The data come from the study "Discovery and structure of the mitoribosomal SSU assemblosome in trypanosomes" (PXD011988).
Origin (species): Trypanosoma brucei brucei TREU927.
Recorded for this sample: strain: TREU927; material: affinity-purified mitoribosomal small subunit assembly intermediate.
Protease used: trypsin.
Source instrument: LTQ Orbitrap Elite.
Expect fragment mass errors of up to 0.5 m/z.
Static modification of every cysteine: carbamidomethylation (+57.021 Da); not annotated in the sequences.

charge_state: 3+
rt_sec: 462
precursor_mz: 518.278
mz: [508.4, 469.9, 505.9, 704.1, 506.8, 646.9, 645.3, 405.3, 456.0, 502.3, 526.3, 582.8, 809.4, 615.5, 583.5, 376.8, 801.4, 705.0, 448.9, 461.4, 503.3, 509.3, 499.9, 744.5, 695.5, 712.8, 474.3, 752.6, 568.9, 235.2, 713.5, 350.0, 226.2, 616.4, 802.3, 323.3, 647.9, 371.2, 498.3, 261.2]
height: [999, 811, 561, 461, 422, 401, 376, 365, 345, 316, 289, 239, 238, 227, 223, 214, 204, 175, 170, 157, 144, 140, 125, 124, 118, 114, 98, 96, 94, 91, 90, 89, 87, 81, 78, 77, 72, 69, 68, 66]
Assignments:
261.2,y2
502.3,y4
615.5,y5
752.6,y6
376.8,y6^2
809.4,y7
405.3,y7^2
474.3,b4
645.3,b6
323.3,b6^2
744.5,b7
801.4,b8
526.3,b10^2
582.8,b11^2
646.9,b12^2
704.1,b13^2
371.2,y3-18
226.2,b2-18
469.9,b9^2 or b13^3
503.3,y4 isotope
616.4,y5 isotope
802.3,b8 isotope
Putative peptide: RSTENGVGHLLQNK (confidence 99%)
Modified residues: none | Formula: C64H109N23O22 | Share of listed intensity explained: 56% | Source protein: Uncharacterized protein (30M24.380, Q586P5) | Location: 433-446 | Taxon: Trypanosoma brucei | Stretches of unproven order: R1-E4, N5-G6